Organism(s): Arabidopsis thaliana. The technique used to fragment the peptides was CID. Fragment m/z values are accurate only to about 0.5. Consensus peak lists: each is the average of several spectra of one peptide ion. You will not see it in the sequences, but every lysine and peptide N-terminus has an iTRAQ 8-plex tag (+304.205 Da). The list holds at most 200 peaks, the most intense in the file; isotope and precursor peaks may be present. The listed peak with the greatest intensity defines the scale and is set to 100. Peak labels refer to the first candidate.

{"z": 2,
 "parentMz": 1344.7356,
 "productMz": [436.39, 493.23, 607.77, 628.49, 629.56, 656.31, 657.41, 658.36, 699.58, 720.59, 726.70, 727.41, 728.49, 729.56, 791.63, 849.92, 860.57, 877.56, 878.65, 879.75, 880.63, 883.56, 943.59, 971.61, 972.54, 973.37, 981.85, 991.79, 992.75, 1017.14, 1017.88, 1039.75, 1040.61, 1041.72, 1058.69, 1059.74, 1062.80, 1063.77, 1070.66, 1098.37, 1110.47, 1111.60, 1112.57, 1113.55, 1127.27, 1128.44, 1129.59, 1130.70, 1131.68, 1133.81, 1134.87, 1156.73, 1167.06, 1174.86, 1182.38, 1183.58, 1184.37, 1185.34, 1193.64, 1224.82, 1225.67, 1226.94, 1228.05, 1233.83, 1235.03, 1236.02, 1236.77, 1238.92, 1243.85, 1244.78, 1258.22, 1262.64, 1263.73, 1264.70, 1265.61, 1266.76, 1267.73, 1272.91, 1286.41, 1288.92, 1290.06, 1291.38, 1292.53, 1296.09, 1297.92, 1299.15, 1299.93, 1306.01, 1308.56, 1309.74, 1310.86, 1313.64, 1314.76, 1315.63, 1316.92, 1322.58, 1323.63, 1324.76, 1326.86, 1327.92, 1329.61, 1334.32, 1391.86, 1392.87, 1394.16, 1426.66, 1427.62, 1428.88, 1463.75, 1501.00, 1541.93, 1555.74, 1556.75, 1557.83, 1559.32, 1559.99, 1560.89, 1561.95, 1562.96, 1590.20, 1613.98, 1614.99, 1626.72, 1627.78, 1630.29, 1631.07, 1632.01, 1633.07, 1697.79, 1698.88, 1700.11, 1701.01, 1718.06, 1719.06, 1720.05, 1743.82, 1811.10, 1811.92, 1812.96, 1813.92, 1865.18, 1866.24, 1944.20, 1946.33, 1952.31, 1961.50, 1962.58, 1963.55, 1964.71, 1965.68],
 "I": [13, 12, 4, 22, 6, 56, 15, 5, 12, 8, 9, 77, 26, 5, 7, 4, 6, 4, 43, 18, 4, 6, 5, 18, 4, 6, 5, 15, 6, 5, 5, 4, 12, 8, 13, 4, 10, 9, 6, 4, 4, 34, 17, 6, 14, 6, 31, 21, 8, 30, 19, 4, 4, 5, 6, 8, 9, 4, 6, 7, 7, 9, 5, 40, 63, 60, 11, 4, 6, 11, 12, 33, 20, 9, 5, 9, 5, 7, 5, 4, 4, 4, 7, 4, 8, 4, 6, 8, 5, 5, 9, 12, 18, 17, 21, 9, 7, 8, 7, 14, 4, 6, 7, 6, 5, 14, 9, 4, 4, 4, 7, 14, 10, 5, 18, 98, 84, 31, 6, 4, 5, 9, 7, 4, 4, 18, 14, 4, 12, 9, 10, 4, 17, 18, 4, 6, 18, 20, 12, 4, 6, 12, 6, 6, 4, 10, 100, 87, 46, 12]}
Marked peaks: 720.59 is y3 +LKR; 791.63 is y4 +A; 878.65 is y5 +S; 991.79 is y6 +I; 1062.80 is y7 +A; 1133.81 is y8 +A; 1391.86 is y10 +EE; 1559.99 is y12 +PA; 1631.07 is y13 +A; 1718.06 is y14 +S; 1865.18 is y15 +F; 1017.14 is y17^2+ +AP; 1127.27 is y19^2+ +GY; 436.39 is b1 +M; 493.23 is b2 +G; 656.31 is b3 +Y; 727.41 is b4 +A; 971.61 is b6 +PF; 1058.69 is b7 +S; 1129.59 is b8 +A; 1426.66 is b11 +PAE; 1555.74 is b12 +E; 1697.79 is b14 +AA; 1811.10 is b15 +I; 860.57 is y5-H2O; 1244.78 is y9-H2O; 1541.93 is y12-H2O; 1613.98 is y13-NH3; 1944.20 is y16-H2O; 1040.61 is b7-H2O; 1111.60 is b8-H2O; 628.49 is a3; 943.59 is a6; 657.41 is b3 iso1; 728.49 is b4 iso1; 879.75 is y5 iso1; 972.54 is b6 iso1; 992.75 is y6 iso1; 1041.72 is b7-H2O iso1; 1059.74 is b7 iso1; 1112.57 is b8-H2O iso1; 1130.70 is b8 iso1; 1134.87 is y8 iso1; 1392.87 is y10 iso1; 1427.62 is b11 iso1; 1556.75 is b12 iso1; 1560.89 is y12 iso1; 1632.01 is y13 iso1; 1698.88 is b14 iso1; 1719.06 is y14 iso1; 1811.92 is b15 iso1
Top candidate: MGYAPFSAPAEEAAISALKR [0.99]
PTMs: only the fixed ones; Calculated monoisotopic mass: 2687.4566 Da; Cleavages seen: 16 of 19; Protein: Probable elongation factor 1-gamma 2 (At1g57720, Q9FVT2); Protein positions: 117-136